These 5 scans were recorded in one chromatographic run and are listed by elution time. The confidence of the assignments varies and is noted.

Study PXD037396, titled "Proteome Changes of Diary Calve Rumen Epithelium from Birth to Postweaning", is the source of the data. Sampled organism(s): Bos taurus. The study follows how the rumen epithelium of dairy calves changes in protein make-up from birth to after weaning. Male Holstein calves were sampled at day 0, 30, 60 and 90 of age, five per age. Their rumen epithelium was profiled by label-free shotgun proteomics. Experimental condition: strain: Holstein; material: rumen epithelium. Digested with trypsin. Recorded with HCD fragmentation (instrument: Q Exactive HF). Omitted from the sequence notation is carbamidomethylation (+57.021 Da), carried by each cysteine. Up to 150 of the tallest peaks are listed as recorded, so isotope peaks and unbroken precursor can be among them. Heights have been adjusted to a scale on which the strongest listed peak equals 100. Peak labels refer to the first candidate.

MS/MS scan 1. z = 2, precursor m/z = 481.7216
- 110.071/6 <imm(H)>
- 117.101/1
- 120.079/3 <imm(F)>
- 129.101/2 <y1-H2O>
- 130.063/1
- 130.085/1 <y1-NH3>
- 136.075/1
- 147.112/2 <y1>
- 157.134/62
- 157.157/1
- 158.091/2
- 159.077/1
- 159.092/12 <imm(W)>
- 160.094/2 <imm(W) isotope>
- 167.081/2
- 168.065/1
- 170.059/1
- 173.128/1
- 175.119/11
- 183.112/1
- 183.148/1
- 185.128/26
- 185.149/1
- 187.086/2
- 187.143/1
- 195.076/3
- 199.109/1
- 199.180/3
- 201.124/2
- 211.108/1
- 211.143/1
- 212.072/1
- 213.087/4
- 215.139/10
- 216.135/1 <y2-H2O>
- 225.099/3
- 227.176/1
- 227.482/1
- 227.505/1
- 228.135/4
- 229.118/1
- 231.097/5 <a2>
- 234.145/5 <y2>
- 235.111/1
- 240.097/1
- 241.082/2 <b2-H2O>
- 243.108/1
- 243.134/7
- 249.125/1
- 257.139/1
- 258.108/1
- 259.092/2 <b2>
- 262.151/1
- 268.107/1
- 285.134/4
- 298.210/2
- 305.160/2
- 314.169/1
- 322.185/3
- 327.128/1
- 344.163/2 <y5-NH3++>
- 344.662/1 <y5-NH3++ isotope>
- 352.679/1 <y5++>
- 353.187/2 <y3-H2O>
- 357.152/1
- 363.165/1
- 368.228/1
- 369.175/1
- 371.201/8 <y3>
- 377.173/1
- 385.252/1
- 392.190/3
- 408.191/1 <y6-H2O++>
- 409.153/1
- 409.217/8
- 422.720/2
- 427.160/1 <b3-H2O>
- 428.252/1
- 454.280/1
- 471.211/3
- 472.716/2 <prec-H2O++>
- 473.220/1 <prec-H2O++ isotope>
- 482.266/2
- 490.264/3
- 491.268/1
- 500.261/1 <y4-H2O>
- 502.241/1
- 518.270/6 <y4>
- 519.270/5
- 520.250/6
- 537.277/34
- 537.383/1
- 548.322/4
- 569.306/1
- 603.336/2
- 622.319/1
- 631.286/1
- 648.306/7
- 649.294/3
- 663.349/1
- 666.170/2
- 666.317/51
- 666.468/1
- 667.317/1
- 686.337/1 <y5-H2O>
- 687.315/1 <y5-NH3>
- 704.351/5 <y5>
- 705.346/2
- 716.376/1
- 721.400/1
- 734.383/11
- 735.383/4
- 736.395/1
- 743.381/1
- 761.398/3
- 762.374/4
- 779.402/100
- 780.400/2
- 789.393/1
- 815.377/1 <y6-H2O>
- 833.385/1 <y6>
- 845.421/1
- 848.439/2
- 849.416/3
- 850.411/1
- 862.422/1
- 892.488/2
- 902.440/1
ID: EEWFHSK
Estimated probability: 0.75
Lower-ranked matches: something unlisted (confidence 0.25)

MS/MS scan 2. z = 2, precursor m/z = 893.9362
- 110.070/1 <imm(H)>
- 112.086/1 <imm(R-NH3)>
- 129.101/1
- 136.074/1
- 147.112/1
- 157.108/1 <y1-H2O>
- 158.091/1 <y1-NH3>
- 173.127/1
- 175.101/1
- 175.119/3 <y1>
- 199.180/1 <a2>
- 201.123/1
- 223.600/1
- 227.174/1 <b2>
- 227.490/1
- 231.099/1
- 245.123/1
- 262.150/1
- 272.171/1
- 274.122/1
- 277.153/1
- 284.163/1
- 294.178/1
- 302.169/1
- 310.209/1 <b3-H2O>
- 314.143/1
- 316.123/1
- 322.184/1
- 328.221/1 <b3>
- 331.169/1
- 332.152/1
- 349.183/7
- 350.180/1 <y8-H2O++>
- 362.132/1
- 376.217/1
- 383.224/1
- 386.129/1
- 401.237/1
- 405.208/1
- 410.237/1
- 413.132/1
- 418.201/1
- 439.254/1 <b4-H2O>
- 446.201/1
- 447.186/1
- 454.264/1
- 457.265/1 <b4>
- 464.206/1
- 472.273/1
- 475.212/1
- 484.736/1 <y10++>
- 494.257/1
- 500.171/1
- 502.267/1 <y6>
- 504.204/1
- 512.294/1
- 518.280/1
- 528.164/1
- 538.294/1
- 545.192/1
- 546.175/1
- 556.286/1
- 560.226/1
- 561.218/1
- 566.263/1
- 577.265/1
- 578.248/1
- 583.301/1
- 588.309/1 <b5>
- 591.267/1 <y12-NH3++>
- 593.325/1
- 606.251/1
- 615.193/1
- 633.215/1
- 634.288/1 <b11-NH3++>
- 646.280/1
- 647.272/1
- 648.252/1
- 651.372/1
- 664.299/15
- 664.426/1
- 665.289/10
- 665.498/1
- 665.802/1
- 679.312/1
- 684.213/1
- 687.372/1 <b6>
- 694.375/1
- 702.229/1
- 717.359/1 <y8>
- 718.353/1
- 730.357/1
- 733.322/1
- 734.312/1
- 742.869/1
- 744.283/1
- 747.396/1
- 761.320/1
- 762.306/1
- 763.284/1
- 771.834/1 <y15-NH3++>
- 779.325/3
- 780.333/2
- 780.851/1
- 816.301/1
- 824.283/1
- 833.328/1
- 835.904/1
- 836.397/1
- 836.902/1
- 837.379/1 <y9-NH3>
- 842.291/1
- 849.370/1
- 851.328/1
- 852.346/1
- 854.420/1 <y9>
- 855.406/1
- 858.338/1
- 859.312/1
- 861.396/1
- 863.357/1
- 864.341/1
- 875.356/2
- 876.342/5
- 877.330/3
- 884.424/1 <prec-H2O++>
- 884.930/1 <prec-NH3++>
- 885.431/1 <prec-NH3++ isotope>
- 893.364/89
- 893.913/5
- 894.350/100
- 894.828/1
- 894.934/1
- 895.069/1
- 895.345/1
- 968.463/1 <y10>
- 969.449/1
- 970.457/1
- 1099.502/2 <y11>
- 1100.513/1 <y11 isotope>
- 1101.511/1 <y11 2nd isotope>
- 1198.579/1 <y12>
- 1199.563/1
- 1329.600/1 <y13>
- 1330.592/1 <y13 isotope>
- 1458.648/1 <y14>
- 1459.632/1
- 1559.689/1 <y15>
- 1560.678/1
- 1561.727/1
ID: LLTEMVMNHSQGGAAAR as its M+1 isotope
Estimated probability: 0.99
Calculated monoisotopic mass: 1784.8662 Da
Bonds covered: 10 of 16
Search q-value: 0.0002

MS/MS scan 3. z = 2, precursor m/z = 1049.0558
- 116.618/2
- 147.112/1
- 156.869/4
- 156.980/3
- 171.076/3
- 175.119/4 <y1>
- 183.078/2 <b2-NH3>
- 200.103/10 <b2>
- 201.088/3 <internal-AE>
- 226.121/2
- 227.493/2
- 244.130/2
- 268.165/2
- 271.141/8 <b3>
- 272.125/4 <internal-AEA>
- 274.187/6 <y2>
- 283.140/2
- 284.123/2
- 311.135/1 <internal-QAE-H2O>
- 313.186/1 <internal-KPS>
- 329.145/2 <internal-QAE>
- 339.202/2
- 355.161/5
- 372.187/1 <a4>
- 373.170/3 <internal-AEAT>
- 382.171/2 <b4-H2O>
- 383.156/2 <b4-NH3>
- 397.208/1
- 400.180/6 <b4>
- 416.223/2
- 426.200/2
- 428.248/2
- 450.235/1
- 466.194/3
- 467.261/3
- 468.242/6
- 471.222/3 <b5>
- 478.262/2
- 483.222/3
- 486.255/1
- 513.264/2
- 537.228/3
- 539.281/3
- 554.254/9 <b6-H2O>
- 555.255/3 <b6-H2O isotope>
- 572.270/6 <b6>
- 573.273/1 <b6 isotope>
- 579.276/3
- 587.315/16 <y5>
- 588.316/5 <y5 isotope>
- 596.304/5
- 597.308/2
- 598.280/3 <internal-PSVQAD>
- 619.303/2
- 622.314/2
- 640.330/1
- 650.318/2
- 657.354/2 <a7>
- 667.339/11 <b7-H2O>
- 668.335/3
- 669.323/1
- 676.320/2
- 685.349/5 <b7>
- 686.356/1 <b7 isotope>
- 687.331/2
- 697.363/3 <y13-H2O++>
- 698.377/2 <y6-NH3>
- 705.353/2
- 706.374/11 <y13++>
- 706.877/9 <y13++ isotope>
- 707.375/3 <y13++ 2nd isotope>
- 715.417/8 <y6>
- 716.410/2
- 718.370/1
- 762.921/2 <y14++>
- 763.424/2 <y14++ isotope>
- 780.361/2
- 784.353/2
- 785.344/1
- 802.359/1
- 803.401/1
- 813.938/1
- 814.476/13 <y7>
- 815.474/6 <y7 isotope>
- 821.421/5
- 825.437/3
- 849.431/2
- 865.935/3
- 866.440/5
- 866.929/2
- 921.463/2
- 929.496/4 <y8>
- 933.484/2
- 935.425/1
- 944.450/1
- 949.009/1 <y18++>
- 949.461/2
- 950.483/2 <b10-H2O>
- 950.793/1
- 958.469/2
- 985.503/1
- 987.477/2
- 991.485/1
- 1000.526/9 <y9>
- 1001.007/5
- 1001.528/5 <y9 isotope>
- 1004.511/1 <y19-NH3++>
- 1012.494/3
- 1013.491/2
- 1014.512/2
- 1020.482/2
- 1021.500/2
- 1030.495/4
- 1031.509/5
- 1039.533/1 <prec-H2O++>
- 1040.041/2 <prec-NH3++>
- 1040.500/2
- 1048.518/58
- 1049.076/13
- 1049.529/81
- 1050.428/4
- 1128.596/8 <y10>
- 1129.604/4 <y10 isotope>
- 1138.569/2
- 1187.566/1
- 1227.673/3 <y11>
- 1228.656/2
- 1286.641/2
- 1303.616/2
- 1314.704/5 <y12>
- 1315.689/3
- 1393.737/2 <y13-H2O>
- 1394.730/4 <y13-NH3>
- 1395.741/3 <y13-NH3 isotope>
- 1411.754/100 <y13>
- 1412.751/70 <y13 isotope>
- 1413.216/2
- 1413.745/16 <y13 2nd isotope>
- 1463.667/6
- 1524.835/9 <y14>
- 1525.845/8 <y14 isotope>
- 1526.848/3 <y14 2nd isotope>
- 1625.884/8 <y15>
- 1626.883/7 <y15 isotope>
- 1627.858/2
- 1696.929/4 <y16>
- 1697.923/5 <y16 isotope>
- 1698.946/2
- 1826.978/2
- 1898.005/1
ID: AQAEATLPSVQADVKPSEVR as its M+1 isotope
Estimated probability: 0.99
Calculated monoisotopic mass: 2095.0909 Da
Bonds covered: 16 of 19
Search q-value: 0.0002

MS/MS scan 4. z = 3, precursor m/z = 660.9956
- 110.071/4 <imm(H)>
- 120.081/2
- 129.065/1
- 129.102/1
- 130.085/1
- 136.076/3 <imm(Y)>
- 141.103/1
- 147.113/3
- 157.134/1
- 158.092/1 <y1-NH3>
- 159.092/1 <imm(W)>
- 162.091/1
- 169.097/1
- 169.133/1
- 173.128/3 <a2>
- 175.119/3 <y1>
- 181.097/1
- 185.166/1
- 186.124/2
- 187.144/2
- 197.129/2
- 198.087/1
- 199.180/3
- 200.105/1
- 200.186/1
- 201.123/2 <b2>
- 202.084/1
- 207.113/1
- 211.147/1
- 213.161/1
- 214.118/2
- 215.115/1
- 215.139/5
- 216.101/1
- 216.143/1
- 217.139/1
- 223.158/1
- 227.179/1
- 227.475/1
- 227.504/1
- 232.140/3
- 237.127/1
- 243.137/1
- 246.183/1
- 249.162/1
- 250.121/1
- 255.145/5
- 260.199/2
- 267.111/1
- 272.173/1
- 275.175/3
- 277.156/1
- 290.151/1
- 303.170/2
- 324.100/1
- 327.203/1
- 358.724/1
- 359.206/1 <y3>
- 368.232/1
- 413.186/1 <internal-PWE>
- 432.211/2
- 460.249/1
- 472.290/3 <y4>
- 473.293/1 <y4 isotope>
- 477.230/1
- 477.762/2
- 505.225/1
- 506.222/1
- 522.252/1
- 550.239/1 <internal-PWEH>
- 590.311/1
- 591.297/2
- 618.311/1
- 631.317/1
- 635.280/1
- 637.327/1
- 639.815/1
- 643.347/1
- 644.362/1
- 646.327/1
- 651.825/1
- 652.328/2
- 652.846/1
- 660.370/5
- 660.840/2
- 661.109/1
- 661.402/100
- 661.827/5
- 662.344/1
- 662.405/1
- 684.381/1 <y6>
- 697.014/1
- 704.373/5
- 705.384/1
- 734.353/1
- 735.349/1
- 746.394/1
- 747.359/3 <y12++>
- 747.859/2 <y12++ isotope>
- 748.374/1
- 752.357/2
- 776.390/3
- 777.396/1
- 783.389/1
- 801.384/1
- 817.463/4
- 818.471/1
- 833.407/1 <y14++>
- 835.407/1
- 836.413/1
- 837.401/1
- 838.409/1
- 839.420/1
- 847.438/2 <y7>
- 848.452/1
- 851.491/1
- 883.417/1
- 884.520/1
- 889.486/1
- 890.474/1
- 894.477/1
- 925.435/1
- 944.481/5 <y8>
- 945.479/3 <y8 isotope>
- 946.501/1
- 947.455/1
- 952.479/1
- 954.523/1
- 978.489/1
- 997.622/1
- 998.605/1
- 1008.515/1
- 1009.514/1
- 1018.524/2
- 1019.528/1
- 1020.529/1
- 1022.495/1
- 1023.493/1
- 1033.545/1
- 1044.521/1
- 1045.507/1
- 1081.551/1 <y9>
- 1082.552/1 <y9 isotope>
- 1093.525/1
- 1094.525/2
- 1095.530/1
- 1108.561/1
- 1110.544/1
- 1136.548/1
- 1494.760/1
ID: VTNTAPWEHPYPDLPSR as its M+1 isotope
Estimated probability: 0.95
Calculated monoisotopic mass: 1978.9537 Da
Bonds covered: 10 of 16
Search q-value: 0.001

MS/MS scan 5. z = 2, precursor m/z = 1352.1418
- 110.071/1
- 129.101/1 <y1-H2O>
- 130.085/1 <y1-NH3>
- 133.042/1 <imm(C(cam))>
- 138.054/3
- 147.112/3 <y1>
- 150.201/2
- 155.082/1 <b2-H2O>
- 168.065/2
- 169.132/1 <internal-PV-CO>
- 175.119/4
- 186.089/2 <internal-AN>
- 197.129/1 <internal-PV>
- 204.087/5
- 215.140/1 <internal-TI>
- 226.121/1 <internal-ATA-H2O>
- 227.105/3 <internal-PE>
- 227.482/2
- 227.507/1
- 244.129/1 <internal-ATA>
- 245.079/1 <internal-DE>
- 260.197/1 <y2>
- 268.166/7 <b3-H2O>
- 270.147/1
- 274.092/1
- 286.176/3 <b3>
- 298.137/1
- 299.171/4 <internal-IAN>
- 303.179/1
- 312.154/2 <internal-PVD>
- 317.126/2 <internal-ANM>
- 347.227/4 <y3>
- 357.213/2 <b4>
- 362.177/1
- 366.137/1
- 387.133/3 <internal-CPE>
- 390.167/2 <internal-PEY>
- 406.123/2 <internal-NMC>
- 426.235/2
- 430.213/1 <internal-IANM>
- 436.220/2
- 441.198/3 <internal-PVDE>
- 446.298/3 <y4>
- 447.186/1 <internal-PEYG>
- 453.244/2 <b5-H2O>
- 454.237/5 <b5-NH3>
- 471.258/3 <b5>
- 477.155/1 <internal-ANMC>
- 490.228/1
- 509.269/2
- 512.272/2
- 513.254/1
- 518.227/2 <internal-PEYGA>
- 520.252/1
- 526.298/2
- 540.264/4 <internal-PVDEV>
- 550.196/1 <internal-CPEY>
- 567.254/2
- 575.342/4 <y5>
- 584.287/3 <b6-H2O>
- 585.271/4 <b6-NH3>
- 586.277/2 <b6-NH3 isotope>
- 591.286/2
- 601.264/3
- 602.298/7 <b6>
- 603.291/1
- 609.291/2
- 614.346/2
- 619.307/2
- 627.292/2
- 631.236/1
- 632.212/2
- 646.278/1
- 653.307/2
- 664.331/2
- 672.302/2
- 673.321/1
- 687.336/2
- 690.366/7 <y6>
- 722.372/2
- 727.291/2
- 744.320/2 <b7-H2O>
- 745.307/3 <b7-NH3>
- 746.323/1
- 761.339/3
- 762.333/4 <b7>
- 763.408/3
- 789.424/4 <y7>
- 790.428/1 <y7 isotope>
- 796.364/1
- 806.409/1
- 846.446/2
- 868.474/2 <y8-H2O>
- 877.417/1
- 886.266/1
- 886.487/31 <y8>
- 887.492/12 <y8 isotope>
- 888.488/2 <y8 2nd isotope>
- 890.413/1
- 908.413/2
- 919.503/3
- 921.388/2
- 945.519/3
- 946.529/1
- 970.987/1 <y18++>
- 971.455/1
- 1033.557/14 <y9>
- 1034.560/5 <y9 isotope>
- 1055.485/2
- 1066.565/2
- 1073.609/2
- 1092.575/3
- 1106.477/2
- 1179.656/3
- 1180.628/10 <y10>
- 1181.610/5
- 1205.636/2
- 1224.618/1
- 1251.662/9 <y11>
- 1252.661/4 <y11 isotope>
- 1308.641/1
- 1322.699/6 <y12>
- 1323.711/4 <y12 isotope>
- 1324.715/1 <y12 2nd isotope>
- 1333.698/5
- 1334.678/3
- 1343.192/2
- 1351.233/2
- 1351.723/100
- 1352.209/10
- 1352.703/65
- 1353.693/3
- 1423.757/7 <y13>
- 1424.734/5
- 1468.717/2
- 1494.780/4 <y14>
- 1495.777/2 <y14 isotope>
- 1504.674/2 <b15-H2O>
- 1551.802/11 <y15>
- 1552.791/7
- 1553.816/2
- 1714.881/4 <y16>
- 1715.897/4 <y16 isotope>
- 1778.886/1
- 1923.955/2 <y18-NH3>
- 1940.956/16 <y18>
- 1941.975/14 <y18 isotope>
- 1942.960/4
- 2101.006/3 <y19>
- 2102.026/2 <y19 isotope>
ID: ATIANMCPEYGATAAFFPVDEVSIK as its M+1 isotope
Estimated probability: 0.99
Calculated monoisotopic mass: 2701.2768 Da
Bonds covered: 21 of 24
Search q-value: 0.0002